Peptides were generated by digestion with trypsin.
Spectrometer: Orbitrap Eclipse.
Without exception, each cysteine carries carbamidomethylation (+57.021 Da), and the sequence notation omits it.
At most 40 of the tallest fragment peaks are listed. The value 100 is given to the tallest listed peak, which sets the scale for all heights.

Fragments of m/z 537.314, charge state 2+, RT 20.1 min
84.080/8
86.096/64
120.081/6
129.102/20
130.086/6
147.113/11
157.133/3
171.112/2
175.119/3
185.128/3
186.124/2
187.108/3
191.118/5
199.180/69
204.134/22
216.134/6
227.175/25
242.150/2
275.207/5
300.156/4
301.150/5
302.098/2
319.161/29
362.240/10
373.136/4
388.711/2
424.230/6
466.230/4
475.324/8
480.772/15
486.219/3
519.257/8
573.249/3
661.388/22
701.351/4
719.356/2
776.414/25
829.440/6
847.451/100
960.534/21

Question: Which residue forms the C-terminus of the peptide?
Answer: Lysine, i.e. K.

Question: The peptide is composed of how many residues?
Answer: Peptide length = 10 residues.

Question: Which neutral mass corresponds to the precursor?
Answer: 1072.613 Da, calculated as (m/z − 1.00728) × 2.

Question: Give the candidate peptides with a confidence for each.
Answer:
  ILADGELSKK, 99%

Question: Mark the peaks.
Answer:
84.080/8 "imm. K-NH3"
86.096/64 "imm. L/I"
120.081/6 "n/a"
129.102/20 "y_1-H2O"
130.086/6 "y_1-NH3"
147.113/11 "y_1"
157.133/3 "internal-LA-CO"
171.112/2 "n/a"
175.119/3 "n/a"
185.128/3 "internal-LA"
186.124/2 "n/a"
187.108/3 "n/a"
191.118/5 "n/a"
199.180/69 "a_2"
204.134/22 "n/a"
216.134/6 "internal-SK"
227.175/25 "b_2"
242.150/2 "n/a"
275.207/5 "y_2"
300.156/4 "internal-LAD"
301.150/5 "n/a"
302.098/2 "internal-DGE"
319.161/29 "n/a"
362.240/10 "y_3"
373.136/4 "internal-ADGE"
388.711/2 "y_7^2+"
424.230/6 "y_8^2+"
466.230/4 "n/a"
475.324/8 "y_4"
480.772/15 "y_9^2+"
486.219/3 "n/a"
519.257/8 "n/a"
573.249/3 "n/a"
661.388/22 "y_6"
701.351/4 "n/a"
719.356/2 "n/a"
776.414/25 "y_7"
829.440/6 "y_8-H2O"
847.451/100 "y_8"
960.534/21 "y_9"